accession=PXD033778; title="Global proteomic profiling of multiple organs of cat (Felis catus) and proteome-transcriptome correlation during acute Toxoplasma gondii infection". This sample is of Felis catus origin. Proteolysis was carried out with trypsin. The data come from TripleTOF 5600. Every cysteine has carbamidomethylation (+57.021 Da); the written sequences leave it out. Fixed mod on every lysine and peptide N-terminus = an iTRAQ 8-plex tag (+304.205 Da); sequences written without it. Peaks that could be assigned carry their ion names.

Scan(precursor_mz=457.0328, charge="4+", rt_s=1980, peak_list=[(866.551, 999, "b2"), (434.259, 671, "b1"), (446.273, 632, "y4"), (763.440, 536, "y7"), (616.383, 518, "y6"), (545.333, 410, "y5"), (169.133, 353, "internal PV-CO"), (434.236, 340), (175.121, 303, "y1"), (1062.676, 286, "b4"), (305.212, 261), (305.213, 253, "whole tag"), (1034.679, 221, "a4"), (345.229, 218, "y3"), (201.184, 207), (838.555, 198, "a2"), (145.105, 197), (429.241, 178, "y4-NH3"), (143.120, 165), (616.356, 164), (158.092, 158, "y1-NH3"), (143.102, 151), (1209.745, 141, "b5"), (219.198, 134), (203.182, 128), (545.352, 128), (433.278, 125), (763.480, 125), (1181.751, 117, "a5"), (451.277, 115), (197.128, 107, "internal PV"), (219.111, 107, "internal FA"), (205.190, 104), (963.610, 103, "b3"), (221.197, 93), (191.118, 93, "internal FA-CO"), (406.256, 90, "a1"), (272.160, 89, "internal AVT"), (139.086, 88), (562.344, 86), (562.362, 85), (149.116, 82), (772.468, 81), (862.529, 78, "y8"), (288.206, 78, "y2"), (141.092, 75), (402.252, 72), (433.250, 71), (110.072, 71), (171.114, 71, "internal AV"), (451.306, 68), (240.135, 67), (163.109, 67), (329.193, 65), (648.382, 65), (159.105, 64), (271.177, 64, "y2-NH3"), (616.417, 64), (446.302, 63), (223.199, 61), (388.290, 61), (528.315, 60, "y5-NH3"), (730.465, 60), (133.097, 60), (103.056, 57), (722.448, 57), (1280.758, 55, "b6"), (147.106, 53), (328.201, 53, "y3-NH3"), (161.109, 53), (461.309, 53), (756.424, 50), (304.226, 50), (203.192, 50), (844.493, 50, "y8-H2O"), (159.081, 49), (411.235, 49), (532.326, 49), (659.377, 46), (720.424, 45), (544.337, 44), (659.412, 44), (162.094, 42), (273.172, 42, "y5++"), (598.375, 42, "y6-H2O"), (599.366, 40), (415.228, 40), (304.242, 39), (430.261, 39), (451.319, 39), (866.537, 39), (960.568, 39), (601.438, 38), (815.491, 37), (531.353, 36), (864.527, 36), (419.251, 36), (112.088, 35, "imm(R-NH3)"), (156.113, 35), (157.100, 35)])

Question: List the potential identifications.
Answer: EKPVFAVTGLR
Probability correct: 99%

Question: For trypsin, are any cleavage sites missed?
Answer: Missed cleavages: none.

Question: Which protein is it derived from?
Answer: Acylglycerol kinase, mitochondrial (AGK, A0ABI7YVQ5), residues 200 to 210.